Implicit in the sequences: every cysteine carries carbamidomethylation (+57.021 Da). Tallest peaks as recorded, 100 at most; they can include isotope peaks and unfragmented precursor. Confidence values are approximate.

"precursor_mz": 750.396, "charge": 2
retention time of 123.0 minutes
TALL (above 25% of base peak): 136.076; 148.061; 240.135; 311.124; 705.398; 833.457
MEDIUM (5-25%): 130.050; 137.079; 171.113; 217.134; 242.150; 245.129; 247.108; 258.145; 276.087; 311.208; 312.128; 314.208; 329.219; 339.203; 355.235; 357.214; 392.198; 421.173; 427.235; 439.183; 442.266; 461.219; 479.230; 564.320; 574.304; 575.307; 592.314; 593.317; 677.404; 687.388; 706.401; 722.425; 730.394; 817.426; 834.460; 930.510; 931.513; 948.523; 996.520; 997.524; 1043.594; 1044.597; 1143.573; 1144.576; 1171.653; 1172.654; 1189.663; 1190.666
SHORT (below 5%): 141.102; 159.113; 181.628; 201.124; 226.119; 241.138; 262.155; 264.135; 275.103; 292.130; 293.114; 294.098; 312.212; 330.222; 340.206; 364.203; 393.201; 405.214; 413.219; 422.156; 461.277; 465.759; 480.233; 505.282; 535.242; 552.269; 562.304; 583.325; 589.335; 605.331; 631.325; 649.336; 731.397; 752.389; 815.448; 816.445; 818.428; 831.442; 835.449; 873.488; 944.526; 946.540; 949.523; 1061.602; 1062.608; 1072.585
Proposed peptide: LGSVPFFSLLQYE 99%
Elemental formula: C73H106N14O20
Calculated mass: 1498.7708 Da
Bonds covered: 8 of 12
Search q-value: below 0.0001
Neutral mass: 1498.777 Da
Residues the ladder does not order: L1-G2, P5-F7, S8-L9
Marked peaks: 148.061 y1, 311.124 y2, 439.183 y3, 552.269 y4, 752.389 y6, 1143.573 y9, 171.113 b2, 258.145 b3, 357.214 b4, 948.523 b9, 1061.602 b10, 1189.663 b11, 130.050 y1-H2O, 293.114 y2-H2O, 421.173 y3-H2O, 422.156 y3-NH3, 535.242 y4-NH3, 240.135 b3-H2O, 339.203 b4-H2O, 583.325 b6-H2O, 730.394 b7-H2O, 817.426 b8-H2O, 930.510 b9-H2O, 1043.594 b10-H2O, 1171.653 b11-H2O, 329.219 a4, 201.124 internal-SL, 217.134 internal-PF-CO, 242.150 internal-LQ, 245.129 internal-PF, 264.135 internal-QY-CO, 292.130 internal-QY, 314.208 internal-SLL, 355.235 internal-LLQ, 392.198 internal-PFF, 405.214 internal-LQY, 442.266 internal-SLLQ, 461.277 internal-FSLL, 479.230 internal-PFFS, 592.314 internal-PFFSL, 705.398 internal-PFFSLL, 136.076 immonium Y, 137.079 immonium Y isotope, 241.138 b3-H2O isotope, 312.128 y2 isotope, 330.222 a4 isotope, 340.206 b4-H2O isotope, 393.201 internal-PFF isotope, 480.233 internal-PFFS isotope, 593.317 internal-PFFSL isotope, 706.401 internal-PFFSLL isotope, 731.397 b7-H2O isotope, 818.428 b8-H2O isotope, 931.513 b9-H2O isotope, 949.523 b9 isotope, 1044.597 b10-H2O isotope, 1062.608 b10 isotope, 1144.576 y9 isotope, 1172.654 b11-H2O isotope, 1190.666 b11 isotope

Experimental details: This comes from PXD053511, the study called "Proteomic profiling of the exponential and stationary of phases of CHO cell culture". This one is from Cricetulus griseus. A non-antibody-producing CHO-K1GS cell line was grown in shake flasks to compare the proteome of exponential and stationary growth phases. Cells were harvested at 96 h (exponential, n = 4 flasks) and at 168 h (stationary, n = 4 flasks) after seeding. Experimental condition: strain: CHO-K1GS (non-antibody producing); material: cell pellet; medium: CD FortiCHO with 4 mM L-glutamine; treatment: cycloheximide before harvest; dose: 100 µg/ml for 5 min; time: 96 h (exponential phase). Digestion of the proteins employed trypsin. Spectra were acquired by HCD fragmentation; the instrument was Orbitrap Eclipse.